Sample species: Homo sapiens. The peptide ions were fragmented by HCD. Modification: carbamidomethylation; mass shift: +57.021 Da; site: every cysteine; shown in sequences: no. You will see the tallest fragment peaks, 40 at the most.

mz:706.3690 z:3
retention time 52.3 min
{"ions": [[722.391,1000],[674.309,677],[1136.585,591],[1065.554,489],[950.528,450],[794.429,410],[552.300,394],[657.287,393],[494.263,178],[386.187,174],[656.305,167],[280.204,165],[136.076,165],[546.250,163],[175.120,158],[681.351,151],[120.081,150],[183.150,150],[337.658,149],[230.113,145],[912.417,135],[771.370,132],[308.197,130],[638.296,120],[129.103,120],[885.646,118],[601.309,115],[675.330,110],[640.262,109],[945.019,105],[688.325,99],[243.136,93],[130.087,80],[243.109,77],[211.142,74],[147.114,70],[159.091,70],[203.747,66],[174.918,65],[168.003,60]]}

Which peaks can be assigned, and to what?
147.11 (y1 +K); 552.30 (y4 +YLE); 681.35 (y5 +E); 794.43 (y6 +L); 950.53 (y8 +GV); 1065.55 (y9 +N[Deamidated]); 1136.59 (y10 +A); 722.39 (y13^2 +PPI); 230.11 (b2 +TQ); 546.25 (b5 +TTN); 674.31 (b6 +Q); 771.37 (b7 +P); 129.10 (y1-18); 130.09 (y1-17); 656.31 (b6-18); 657.29 (b6-17); 183.15 (internal PI-28); 211.14 (internal PI); 243.11 (internal NQ); 243.14 (internal LE); 308.20 (internal PPI); 494.26 (internal PPIAN[Deamidated]); 136.08 (Imm-Y)

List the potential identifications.
TQTTNQPPIAN[Deamidated]GVLEYLEK
Certainty: 99%
Other contenders: none in contention

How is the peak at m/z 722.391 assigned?
Peak m/z 722.391 -> y13^2: the last 13 residues (PPIANGVLEYLEK), charge 2+.

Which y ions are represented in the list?
y1, y4, y5, y6, y8, y9, y10 and y13.

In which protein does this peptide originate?
Immunoglobulin-like domain-containing receptor 1 (ILDR1, Q86SU0), residues 273 to 291.